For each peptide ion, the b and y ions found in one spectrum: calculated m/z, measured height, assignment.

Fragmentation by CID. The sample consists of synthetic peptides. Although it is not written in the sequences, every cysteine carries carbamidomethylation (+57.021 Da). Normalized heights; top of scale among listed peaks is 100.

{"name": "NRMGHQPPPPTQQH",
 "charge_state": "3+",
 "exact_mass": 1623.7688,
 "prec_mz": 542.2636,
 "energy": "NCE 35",
 "msms": [[156.077, 1, "y1"], [230.110, 1, "b4^2"], [257.124, 1, "y4^2"], [271.151, 1, "b2"], [298.640, 5, "b5^2"], [305.651, 1, "y5^2"], [354.177, 15, "y6^2"], [362.669, 59, "b6^2"], [402.704, 12, "y7^2"], [411.195, 15, "b7^2"], [412.194, 2, "y3"], [451.230, 100, "y8^2"], [459.213, 1, "b4"], [459.722, 9, "b8^2"], [508.248, 3, "b9^2"], [513.242, 1, "y4"], [515.259, 5, "y9^2"], [556.775, 1, "b10^2"], [596.272, 19, "b5"], [607.298, 1, "b11^2"], [610.294, 4, "y5"], [612.299, 1, "y11^2"], [671.328, 4, "b12^2"], [677.820, 1, "y12^2"], [707.347, 13, "y6"], [724.331, 71, "b6"], [735.357, 18, "b13^2"], [804.400, 13, "y7"], [821.384, 1, "b7"], [901.453, 25, "y8"], [918.436, 1, "b8"], [1015.489, 1, "b9"], [1029.511, 1, "y9"], [1341.648, 1, "b12"]]}

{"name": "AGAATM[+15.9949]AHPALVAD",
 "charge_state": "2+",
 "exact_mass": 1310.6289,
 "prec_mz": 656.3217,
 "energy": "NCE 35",
 "msms": [[200.103, 1, "b3"], [205.082, 5, "y2"], [271.140, 5, "b4"], [304.150, 5, "y3"], [364.163, 1, "b8^2"], [372.188, 2, "b5"], [397.214, 2, "y8^2"], [412.690, 3, "b9^2"], [417.234, 2, "y4"], [448.208, 1, "b10^2"], [488.271, 1, "y5"], [504.750, 19, "b11^2"], [519.223, 15, "b6"], [521.255, 2, "y10^2"], [554.284, 100, "b12^2"], [556.774, 7, "y11^2"], [585.324, 17, "y6"], [589.803, 68, "b13^2"], [590.260, 86, "b7"], [722.383, 6, "y7"], [727.319, 17, "b8"], [793.420, 8, "y8"], [824.372, 1, "b9"], [895.409, 5, "b10"], [940.456, 4, "y9"], [1008.493, 20, "b11"], [1041.503, 9, "y10"], [1107.562, 25, "b12"], [1112.541, 2, "y11"], [1178.599, 1, "b13"], [1183.578, 1, "y12"], [1240.599, 1, "y13"]]}

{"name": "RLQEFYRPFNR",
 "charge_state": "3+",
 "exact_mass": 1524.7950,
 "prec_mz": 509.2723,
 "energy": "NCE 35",
 "msms": [[175.119, 11, "y1"], [199.629, 1, "b3^2"], [264.150, 1, "b4^2"], [267.145, 6, "y4^2"], [270.192, 5, "b2"], [289.162, 3, "y2"], [337.685, 1, "b5^2"], [345.196, 3, "y5^2"], [398.251, 13, "b3"], [419.216, 2, "b6^2"], [426.727, 7, "y6^2"], [436.230, 8, "y3"], [497.267, 66, "b7^2"], [500.262, 100, "y7^2"], [527.294, 60, "b4"], [533.283, 85, "y4"], [545.793, 2, "b8^2"], [564.783, 6, "y8^2"], [619.327, 21, "b9^2"], [628.812, 24, "y9^2"], [674.362, 34, "b5"], [676.349, 89, "b10^2"], [685.354, 80, "y10^2"], [689.384, 2, "y5"], [837.425, 12, "b6"], [852.448, 1, "y6"], [993.526, 1, "b7"], [999.516, 1, "y7"], [1128.558, 1, "y8"], [1237.648, 1, "b9"], [1256.617, 1, "y9"]]}

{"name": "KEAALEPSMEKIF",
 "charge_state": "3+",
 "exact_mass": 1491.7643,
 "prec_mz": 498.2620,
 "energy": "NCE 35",
 "msms": [[165.095, 1, "b3^2"], [166.086, 12, "y1"], [200.613, 1, "b4^2"], [204.136, 1, "y3^2"], [257.155, 1, "b5^2"], [258.145, 1, "b2"], [268.658, 1, "y4^2"], [279.170, 2, "y2"], [329.182, 1, "b3"], [370.203, 3, "b7^2"], [377.694, 1, "y6^2"], [400.219, 8, "b4"], [407.265, 4, "y3"], [413.719, 8, "b8^2"], [479.239, 5, "b9^2"], [513.303, 26, "b5"], [536.308, 13, "y4"], [543.760, 1, "b10^2"], [547.284, 1, "y9^2"], [582.802, 1, "y10^2"], [607.808, 5, "b11^2"], [618.321, 1, "y11^2"], [642.346, 100, "b6"], [664.350, 44, "b12^2"], [667.348, 10, "y5"], [682.842, 1, "y12^2"], [739.398, 1, "b7"], [754.380, 5, "y6"], [826.430, 3, "b8"], [851.433, 13, "y7"], [957.471, 1, "b9"], [980.476, 1, "y8"], [1086.514, 1, "b10"], [1093.560, 1, "y9"], [1164.597, 1, "y10"], [1214.609, 1, "b11"]]}

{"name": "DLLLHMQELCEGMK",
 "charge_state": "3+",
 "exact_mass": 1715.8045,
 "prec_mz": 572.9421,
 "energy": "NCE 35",
 "msms": [[229.118, 14, "b2"], [312.628, 3, "y5^2"], [335.175, 1, "y3"], [342.202, 7, "b3"], [362.197, 1, "b6^2"], [369.170, 3, "y6^2"], [426.226, 4, "b7^2"], [433.691, 2, "y7^2"], [455.286, 4, "b4"], [464.217, 1, "y4"], [490.747, 7, "b8^2"], [497.720, 4, "y8^2"], [547.289, 10, "b9^2"], [592.345, 2, "b5"], [624.248, 11, "y5"], [627.305, 2, "b10^2"], [631.770, 5, "y10^2"], [688.312, 44, "y11^2"], [691.826, 1, "b11^2"], [720.336, 3, "b12^2"], [723.386, 1, "b6"], [737.332, 11, "y6"], [744.854, 100, "y12^2"], [785.857, 2, "b13^2"], [801.396, 2, "y13^2"], [851.444, 1, "b7"], [866.375, 4, "y7"], [980.487, 3, "b8"], [994.433, 1, "y8"], [1093.571, 1, "b9"], [1125.474, 1, "y9"]]}

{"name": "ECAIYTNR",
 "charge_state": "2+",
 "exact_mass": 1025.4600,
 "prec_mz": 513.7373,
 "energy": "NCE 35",
 "msms": [[175.119, 1, "y1"], [277.140, 1, "y4^2"], [289.162, 5, "y2"], [290.081, 4, "b2"], [333.682, 1, "y5^2"], [361.118, 3, "b3"], [369.201, 1, "y6^2"], [390.210, 35, "y3"], [449.216, 1, "y7^2"], [474.202, 6, "b4"], [553.273, 100, "y4"], [637.265, 2, "b5"], [666.357, 11, "y5"], [737.394, 13, "y6"], [738.313, 5, "b6"], [852.356, 1, "b7"], [897.425, 1, "y7"]]}

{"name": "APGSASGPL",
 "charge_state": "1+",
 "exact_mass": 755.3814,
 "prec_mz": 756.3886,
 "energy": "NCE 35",
 "msms": [[226.119, 1, "b3"], [229.155, 34, "y2"], [286.176, 19, "y3"], [313.151, 22, "b4"], [373.208, 20, "y4"], [384.188, 46, "b5"], [444.245, 33, "y5"], [471.220, 56, "b6"], [528.241, 98, "b7"], [531.277, 21, "y6"], [588.299, 52, "y7"], [625.294, 44, "b8"], [685.352, 100, "y8"]]}